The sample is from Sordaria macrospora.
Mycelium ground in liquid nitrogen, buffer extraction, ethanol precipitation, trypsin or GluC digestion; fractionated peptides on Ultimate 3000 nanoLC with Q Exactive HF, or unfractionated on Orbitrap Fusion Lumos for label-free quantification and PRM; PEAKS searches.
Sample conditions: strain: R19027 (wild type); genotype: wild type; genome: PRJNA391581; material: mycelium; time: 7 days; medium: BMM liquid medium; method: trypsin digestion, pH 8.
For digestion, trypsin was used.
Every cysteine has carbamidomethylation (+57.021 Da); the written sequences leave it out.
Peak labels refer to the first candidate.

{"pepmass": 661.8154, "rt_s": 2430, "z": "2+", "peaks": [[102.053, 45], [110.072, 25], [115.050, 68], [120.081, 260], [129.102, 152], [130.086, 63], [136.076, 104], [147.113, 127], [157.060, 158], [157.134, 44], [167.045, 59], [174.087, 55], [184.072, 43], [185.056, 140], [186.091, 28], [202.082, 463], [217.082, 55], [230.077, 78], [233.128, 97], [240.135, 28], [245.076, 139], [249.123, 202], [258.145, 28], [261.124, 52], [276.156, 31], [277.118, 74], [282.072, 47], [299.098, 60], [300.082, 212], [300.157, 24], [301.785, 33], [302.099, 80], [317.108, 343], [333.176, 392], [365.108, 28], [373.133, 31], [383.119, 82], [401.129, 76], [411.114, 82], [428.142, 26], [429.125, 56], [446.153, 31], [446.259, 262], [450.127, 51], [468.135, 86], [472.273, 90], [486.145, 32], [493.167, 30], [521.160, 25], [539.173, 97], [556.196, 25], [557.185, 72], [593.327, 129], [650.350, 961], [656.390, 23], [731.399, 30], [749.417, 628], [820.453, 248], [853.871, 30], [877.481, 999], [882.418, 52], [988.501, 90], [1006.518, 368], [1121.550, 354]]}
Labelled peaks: 147.113 y1 +K, 276.156 y2 +E, 333.176 y3 +G, 446.259 y4 +L, 593.327 y5 +F, 650.350 y6 +G, 749.417 y7 +V, 820.453 y8 +A, 877.481 y9 +G, 1006.518 y10 +E, 1121.550 y11 +D, 202.082 b2 +SN, 317.108 b3 +D, 446.153 b4 +E, 129.102 y1-H2O, 130.086 y1-NH3, 258.145 y2-H2O, 731.399 y7-H2O, 988.501 y10-H2O, 184.072 b2-H2O, 185.056 b2-NH3, 299.098 b3-H2O, 300.082 b3-NH3, 428.142 b4-H2O, 429.125 b4-NH3, 486.145 b5-NH3, 556.196 b6-H2O, 557.185 b6-NH3, 174.087 a2, 217.082 internal DE-CO, 230.077 internal ND, 245.076 internal DE, 300.157 internal LGE, 302.099 internal DEG, 373.133 internal DEGA, 120.081 imm F
Shortlist:
1. SNDEGAVGFLGEK (confidence 99%)
Modified residues: none | Theoretical neutral mass: 1321.6150 Da | Mass error: +0.9 ppm | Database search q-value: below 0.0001 | Source protein: DNA helicase (SMACR_00344, A0A8S8ZBL5) | Position in protein: 645-657 | Protein's organism: Sordaria macrospora | Residues whose order the peaks leave open: S1-N2